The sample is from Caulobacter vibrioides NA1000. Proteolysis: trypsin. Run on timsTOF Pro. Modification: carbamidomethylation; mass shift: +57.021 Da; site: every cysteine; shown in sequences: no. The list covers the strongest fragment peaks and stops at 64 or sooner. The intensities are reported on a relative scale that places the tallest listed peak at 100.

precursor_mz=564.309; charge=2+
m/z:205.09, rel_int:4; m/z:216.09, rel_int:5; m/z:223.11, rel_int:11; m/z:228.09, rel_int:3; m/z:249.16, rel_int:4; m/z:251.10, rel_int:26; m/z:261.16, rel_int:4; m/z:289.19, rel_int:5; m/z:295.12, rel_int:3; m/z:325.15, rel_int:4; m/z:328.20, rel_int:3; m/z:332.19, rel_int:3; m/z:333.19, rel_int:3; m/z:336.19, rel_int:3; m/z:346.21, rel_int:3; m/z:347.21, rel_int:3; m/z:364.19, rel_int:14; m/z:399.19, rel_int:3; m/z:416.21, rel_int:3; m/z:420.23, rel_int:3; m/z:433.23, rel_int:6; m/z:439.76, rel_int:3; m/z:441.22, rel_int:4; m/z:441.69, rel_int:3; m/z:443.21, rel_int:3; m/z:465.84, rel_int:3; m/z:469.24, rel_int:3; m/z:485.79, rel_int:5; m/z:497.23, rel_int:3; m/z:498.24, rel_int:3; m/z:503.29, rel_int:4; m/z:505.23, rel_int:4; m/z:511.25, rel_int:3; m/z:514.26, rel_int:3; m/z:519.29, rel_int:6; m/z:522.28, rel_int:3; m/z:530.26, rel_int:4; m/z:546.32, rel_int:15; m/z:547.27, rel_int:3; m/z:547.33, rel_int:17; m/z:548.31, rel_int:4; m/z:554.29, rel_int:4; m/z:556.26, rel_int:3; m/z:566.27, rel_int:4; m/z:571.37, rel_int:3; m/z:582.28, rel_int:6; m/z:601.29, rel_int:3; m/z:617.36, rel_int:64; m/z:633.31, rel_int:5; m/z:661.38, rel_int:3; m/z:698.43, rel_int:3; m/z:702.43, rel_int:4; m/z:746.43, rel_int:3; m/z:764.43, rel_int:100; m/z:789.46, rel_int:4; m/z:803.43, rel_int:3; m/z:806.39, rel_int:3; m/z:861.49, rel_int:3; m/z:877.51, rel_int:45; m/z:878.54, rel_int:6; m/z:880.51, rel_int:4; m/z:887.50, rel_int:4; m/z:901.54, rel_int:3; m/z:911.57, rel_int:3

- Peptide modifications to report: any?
  No reportable modification.

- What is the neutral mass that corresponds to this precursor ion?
  Evaluating 2 × (m/z − 1.00728) gives 1126.603 Da.

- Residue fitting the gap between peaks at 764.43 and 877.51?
  The two peaks differ by 113.08; this matches leucine or isoleucine (L/I), residue mass 113.08.

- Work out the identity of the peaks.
  223.11 → a2
251.10 → b2
261.16 → int(LF)
328.20 → y3-H2O
332.19 → int(LFA)
336.19 → a3
346.21 → y3
364.19 → b3
416.21 → y4-NH3
433.23 → y4
511.25 → b4
546.32 → y5
554.29 → a5
582.28 → b5
617.36 → y6
746.43 → y7-H2O
764.43 → y7
877.51 → y8

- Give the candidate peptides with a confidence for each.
  SYLFALSQAK
Confidence in the match: 0.99

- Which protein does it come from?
  OmdA-family protein (CCNA_01299, A0A0H3C7M3), residues 174 to 183.

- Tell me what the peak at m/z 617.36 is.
  At m/z 617.36 the ion is y6, which denotes the last 6 residues (ALSQAK), charge 1+.

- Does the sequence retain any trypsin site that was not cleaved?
  Zero.